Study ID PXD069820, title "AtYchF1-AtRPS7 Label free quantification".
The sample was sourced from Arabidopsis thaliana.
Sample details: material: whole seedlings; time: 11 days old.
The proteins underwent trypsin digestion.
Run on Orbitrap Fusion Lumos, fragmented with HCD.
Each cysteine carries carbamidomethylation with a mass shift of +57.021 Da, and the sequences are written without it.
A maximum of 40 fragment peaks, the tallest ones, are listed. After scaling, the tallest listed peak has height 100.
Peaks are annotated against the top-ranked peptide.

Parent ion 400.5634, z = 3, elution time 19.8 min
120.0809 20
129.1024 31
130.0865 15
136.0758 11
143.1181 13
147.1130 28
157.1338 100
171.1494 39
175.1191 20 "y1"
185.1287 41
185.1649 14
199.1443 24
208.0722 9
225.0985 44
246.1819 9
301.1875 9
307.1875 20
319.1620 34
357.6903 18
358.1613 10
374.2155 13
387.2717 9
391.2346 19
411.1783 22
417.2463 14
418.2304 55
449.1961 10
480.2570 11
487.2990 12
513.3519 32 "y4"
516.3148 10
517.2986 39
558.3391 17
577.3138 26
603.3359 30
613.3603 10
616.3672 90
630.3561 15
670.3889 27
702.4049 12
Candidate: NSTGDVLPIKR (45%)
Observed mass: 1198.668 Da